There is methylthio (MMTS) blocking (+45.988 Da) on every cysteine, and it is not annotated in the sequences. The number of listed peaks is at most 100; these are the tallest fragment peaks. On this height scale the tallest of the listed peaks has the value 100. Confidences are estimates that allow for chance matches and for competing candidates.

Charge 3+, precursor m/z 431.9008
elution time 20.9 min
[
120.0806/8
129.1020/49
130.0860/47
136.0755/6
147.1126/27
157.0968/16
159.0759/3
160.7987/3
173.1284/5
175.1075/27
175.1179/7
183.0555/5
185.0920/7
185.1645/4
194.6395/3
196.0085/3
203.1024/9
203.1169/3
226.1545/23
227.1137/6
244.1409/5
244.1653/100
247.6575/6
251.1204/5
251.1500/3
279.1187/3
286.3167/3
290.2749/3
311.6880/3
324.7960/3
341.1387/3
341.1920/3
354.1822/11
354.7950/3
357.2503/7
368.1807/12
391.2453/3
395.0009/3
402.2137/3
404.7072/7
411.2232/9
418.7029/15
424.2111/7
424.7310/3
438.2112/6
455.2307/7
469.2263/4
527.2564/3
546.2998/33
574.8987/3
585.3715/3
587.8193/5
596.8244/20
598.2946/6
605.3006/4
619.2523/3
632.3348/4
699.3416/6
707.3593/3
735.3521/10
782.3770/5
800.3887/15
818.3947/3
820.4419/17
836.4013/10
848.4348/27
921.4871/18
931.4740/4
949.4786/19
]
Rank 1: TTSRPEGAHLPK
Estimated confidence: near certain, 99%
Modifications: none
Molecular formula: C55H92N18O18
Precursor mass error: -2.4 ppm
Share of listed intensity explained: 56%
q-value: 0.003
Protein's organism: Marchantia polymorpha
Observed mass: 1292.681 Da
Peptide ends: one end was not made by the enzyme
Order not fixed by the main ion series: S3-R4, P5-E6, G7-A8
Peak labels: y1-H2O (129.1020); y1-NH3 (130.0860); y1 (147.1126); a2 (175.1075); b2-H2O (185.0920); b2 (203.1024); y2-H2O (226.1545); int(SR) (244.1409); y2 (244.1653); y4++ (247.6575); int(HL) (251.1500); y6++ (311.6880); int(SRP) (341.1920); y3 (357.2503); y8++ (424.7310); b9++ (469.2263); y10++ (546.2998); y11-H2O++ (587.8193); y11++ (596.8244); int(PEGAHL) (605.3006); b8-H2O (782.3770); b8 (800.3887)

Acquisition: Sample: Marchantia polymorpha. Protein cleavage by trypsin. Instrument = Orbitrap Exploris 480; fragmentation = HCD.